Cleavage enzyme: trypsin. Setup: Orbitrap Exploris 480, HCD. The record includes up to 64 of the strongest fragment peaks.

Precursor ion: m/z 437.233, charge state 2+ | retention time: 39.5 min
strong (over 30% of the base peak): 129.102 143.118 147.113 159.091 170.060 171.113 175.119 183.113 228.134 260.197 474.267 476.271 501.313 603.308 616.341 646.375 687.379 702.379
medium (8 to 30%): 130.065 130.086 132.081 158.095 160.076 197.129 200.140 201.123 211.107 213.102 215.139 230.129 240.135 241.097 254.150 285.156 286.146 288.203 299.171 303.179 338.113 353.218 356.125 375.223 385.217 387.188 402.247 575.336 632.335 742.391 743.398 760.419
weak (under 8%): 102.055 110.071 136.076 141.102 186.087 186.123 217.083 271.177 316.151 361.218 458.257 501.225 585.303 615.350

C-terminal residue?
It is arginine (R).

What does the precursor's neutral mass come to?
Multiplying (m/z − 1.00728) by 2 gives a neutral mass of 872.451 Da.

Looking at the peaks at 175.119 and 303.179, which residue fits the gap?
The distance between the peaks is 128.060, which fits the residue mass of glutamine (Q), 128.059.

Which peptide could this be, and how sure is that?
WADVVQR
P(correct): 99%

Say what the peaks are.
y1-NH3 158.095
immonium W 159.091
y1 175.119
a2 230.129
y2 303.179
y3-NH3 385.217
y3 402.247
y4 501.313
y5 616.341
y6 687.379